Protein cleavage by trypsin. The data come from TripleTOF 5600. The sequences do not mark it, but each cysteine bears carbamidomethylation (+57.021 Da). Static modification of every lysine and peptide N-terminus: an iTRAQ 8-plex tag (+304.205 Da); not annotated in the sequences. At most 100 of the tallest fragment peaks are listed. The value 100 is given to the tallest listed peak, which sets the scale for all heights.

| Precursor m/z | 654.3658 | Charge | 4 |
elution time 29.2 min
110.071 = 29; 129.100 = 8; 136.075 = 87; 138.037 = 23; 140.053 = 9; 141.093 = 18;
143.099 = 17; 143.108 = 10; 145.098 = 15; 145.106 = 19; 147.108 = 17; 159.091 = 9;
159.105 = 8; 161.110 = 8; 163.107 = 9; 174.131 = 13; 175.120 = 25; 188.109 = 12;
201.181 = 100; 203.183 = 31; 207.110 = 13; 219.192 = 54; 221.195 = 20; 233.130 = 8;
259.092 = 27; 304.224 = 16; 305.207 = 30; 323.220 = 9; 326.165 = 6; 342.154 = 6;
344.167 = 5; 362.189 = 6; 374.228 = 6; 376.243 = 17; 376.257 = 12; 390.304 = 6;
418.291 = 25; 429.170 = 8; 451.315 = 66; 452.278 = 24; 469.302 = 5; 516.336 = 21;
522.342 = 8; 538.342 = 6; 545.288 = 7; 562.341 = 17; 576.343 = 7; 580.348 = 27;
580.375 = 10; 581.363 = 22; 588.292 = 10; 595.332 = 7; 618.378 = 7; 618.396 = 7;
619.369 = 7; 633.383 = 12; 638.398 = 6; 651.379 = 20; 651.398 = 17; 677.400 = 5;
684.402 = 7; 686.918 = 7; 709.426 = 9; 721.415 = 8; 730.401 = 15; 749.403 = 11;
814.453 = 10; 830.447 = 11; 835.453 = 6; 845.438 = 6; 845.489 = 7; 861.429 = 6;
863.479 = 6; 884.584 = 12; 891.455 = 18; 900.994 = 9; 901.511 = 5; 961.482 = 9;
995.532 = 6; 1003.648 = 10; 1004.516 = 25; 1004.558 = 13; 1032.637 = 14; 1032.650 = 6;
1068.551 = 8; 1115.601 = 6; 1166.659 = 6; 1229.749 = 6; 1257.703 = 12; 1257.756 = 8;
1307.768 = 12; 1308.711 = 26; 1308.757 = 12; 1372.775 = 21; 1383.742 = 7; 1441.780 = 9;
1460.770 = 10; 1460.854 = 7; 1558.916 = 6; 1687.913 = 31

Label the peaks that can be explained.
y(1) +K (451.315), y(3) +AE (651.398), y(4) +Y (814.453), b(1) +F (452.278), b(2) +K (884.584), b(3)^2 +F (516.336), b(5) +PE (1257.756), b(6) +N(+0.98) (1372.775), b(7)^2 +S (730.401), b(9) +VE (1687.913), b(10)^2 +L (900.994), y(2)-18 (562.341), y(3)-18 (633.383), b(7)-18 (1441.780), b(7)-18^2 (721.415), b(9)-18^2 (835.453), a(3) (1003.648), a(5) (1229.749), immonium Y (136.075)

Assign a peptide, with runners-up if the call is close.
FKFPEN(+0.98)SVELYAEK
Confidence in the match: strong, 95%
Also possible: n/a

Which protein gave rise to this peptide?
KH type-2 domain-containing protein (Ahy_A03g013881, A0A445DWK8), residues 77 to 90.

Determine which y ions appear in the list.
y1, y3 and y4.